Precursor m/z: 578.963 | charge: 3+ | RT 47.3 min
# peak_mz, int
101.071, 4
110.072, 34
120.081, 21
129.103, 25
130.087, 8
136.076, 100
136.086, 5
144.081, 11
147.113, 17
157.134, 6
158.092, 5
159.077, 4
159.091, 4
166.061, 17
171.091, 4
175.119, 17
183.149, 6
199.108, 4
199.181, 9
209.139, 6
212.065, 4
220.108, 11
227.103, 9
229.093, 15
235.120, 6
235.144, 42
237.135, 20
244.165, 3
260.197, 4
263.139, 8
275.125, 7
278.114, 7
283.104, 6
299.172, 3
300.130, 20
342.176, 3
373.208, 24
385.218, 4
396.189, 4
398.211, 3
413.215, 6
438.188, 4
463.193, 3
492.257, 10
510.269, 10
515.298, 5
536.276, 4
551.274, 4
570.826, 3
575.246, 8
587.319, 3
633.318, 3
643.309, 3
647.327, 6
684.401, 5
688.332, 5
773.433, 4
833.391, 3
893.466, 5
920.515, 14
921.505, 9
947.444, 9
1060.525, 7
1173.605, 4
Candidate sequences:
1. VYNNALINWHHPEK (confidence 99%)
Modified residues: none; Matched intensity: 63%; From protein: E3 ubiquitin-protein ligase TRIM36 (TRIM36, Q9NQ86); Observed mass: 1733.867 Da
What each peak is: immonium H (110.072), y(1)-18 (129.103), y(1)-17 (130.087), immonium Y (136.076), y(1) (147.113), immonium W (159.091), PE-28 internal (199.108), PE internal (227.103), NN internal (229.093), HP internal (235.120), a(2) (235.144), b(2) (263.139), HH internal (275.125), YN internal (278.114), NAL internal (299.172), NNA internal (300.130), y(3) (373.208), NNAL internal (413.215), NWH internal (438.188), YNNA internal (463.193), y(4)-18 (492.257), y(4) (510.269), INWH internal (551.274), NWHH internal (575.246), y(9)^2+ (587.319), y(5) (647.327), y(6) (833.391), y(7) (947.444), y(8) (1060.525), y(9) (1173.605)

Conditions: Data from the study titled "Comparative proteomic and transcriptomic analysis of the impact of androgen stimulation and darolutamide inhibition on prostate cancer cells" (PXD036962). Material from Homo sapiens was analysed. Sample conditions: strain: VCaP; material: prostate cancer cell line. Digestion enzyme: trypsin. Spectra were recorded on Q Exactive Plus using HCD fragmentation.